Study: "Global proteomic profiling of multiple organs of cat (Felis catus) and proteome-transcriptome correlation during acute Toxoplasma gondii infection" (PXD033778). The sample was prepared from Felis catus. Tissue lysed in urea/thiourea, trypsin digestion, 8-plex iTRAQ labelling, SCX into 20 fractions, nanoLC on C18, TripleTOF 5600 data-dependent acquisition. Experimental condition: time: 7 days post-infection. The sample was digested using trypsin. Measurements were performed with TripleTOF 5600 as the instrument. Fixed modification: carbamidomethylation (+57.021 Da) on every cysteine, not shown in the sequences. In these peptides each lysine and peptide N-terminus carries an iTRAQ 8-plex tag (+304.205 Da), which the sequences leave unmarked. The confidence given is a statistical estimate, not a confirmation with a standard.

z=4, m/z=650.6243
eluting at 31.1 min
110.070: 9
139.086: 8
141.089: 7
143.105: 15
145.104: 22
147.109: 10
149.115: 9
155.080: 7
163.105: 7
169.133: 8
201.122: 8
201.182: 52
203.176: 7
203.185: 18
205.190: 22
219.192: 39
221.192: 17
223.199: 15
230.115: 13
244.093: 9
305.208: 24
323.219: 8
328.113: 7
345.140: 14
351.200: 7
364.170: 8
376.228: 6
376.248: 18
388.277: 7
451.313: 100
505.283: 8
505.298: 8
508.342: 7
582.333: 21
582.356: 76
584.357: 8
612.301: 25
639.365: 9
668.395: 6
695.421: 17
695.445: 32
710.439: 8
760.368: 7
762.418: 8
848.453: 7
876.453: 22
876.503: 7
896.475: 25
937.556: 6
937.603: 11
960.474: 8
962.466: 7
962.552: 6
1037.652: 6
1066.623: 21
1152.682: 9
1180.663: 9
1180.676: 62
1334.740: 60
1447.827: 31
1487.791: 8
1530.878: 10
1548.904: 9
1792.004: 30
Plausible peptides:
#1 AEKENPGLTQDIIMK (0.99)
Modified residues: only the fixed ones; Precursor mass error: -5.3 ppm; Share of listed intensity explained: 55%; Cleavages seen: 13 of 14; Source protein: Programmed cell death protein 10 dimerisation domain-containing protein (PDCD10, A0ABI7WU57); Position in protein: 51-65; Protein's organism: Felis catus
Marked peaks: int. PG at 155.080, int. TQ at 230.115, int. EN at 244.093, int. TQD at 345.140, b1 at 376.248, y1 at 451.313, b2 at 505.298, b5-NH3++ at 582.333, y2 at 582.356, int. PGLTQD at 612.301, b6++ at 639.365, y3 at 695.445, b11++ at 896.475, b3 at 937.603, b4 at 1066.623, y7 at 1152.682, b5 at 1180.676, b7 at 1334.740, b8 at 1447.827, b9-H2O at 1530.878, b9 at 1548.904, b11 at 1792.004